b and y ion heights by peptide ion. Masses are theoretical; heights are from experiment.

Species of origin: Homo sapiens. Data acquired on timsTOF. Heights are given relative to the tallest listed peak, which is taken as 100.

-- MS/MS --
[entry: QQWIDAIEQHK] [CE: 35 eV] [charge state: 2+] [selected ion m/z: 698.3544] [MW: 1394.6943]
* 541.273 : 100% [y4]
* 840.421 : 92% [y7]
* 257.124 : 75% [b2]
* 443.204 : 71% [b3]
* 725.394 : 71% [y6]
* 953.505 : 70% [y8]
* 412.230 : 55% [y3]
* 556.288 : 51% [b4]
* 1139.584 : 47% [y9]
* 654.357 : 44% [y5]
* 1267.643 : 43% [y10]
* 742.352 : 37% [b6]
* 1249.596 : 14% [b10]

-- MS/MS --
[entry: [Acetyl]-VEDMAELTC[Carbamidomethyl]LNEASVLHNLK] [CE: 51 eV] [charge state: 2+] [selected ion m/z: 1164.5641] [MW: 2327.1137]
* 588.233 : 100% [b5]
* 830.360 : 73% [b7]
* 517.196 : 59% [b4]
* 624.383 : 54% [y5]
* 374.240 : 52% [y3]
* 386.156 : 52% [b3]
* 511.299 : 51% [y4]
* 1498.768 : 45% [y13]
* 1397.721 : 37% [y12]
* 810.483 : 36% [y7]
* 1124.606 : 35% [y10]
* 1204.522 : 35% [b10]
* 723.451 : 33% [y6]
* 881.520 : 33% [y8]
* 931.408 : 28% [b8]
* 717.276 : 27% [b6]
* 1010.563 : 18% [y9]

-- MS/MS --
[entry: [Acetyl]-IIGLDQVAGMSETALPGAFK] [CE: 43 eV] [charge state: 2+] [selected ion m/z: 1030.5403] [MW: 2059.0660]
* 519.293 : 100% [y5]
* 852.483 : 95% [b8]
* 439.292 : 90% [b4]
* 632.377 : 78% [y6]
* 703.414 : 72% [y7]
* 781.445 : 60% [b7]
* 1151.577 : 58% [y11]
* 1020.536 : 51% [y10]
* 1428.704 : 48% [b14]
* 1279.635 : 45% [y13]